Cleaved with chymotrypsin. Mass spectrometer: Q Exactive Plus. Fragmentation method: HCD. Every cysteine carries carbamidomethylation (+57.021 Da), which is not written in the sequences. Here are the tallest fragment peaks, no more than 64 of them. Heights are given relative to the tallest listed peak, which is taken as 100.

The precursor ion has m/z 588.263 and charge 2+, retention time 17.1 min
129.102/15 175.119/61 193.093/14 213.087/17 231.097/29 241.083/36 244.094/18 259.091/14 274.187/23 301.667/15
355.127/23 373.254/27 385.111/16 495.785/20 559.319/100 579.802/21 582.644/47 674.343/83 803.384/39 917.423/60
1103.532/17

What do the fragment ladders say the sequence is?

The 2+ precursor ion, m/z 588.263, has neutral mass 1174.511 Da.

In the y series, reading runs from the C-terminus and begins at water plus a proton (19.018):
y1 175.119: +156.101 = R
y2 274.187: +99.068 = V
y3 373.254: +99.067 = V
y 559.319: +186.065 = a gap that could be W, or A + D, or E + G
y 674.343: +115.024 = D
y 803.384: +129.041 = E
y 917.423: +114.039 = N
Mass difference, last y ion to MH+: 258.10 = maybe E + E

Putting the steps together: [gap 258.10]NED[gap 186.065]VVR. This is not a full sequence.

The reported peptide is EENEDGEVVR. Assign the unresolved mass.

- EE: calculated 258.085, observed 258.10
- GE: calculated 186.064, observed 186.065
Peptide mass: 1174.510 Da (calculated).

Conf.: 0.99
Labelled peaks:
y1 175.119
y2 274.187
y3 373.254
y5 559.319
y6 674.343
y7 803.384
y8 917.423
b2 259.091
b2-H2O 241.083
b3-H2O 355.127
a2 231.097
internal EN 244.094